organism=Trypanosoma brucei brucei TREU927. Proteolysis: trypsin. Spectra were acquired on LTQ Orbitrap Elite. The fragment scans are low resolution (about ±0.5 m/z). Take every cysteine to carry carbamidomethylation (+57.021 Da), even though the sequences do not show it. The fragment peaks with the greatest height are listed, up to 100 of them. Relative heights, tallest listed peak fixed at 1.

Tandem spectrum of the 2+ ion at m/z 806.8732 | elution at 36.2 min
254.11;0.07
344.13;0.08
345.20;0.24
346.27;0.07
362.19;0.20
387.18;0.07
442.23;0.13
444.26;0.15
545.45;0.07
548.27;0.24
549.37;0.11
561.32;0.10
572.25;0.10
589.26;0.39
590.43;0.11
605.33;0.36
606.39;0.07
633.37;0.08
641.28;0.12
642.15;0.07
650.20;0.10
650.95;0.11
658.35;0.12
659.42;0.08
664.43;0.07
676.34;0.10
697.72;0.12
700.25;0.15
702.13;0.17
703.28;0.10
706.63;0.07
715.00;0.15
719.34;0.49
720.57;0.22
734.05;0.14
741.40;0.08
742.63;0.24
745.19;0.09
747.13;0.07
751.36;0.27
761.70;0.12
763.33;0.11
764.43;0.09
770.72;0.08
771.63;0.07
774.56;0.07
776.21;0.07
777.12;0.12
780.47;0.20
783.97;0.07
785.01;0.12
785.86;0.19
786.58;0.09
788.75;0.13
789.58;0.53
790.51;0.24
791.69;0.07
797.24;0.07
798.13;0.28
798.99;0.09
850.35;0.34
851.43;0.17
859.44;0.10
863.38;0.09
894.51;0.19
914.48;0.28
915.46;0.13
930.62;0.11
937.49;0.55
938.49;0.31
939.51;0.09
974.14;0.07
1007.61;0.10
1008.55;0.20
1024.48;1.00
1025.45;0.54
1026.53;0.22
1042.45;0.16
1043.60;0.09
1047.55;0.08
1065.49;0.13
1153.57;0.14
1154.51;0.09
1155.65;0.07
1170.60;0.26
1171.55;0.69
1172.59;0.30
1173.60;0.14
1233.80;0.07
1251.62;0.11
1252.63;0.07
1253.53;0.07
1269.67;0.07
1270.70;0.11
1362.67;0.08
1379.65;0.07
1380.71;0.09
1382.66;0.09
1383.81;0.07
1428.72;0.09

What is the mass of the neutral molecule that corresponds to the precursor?
Mass (neutral) 1611.732 Da, computed as (m/z − 1.00728) × 2.

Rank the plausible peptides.
LAEQFSSMNGWQSK
P(correct): 0.99

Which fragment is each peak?
345.20 y3-NH3 | 362.19 y3 | 442.23 b4 | 548.27 y4 | 549.37 y4+i | 561.32 a5 | 572.25 b5-NH3 | 589.26 b5 | 590.43 b5+i | 605.33 y5 | 606.39 y5+i | 658.35 b6-H2O | 676.34 b6 | 715.00 y12^2 | 719.34 y6 | 763.33 b7 | 798.13 prec-H2O^2 | 850.35 y7 | 851.43 y7+i | 894.51 b8 | 937.49 y8 | 938.49 y8+i | 1008.55 b9 | 1024.48 y9 | 1025.45 y9+i | 1047.55 b10-H2O | 1065.49 b10 | 1153.57 y10-H2O | 1171.55 y10 | 1172.59 y10+i | 1251.62 b11 | 1252.63 b11+i | 1362.67 b12-NH3 | 1379.65 b12 | 1428.72 y12

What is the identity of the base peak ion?
m/z: 1024.48 | Ion: y9 | Description: the last 9 residues (SSMNGWQSK), charge 1+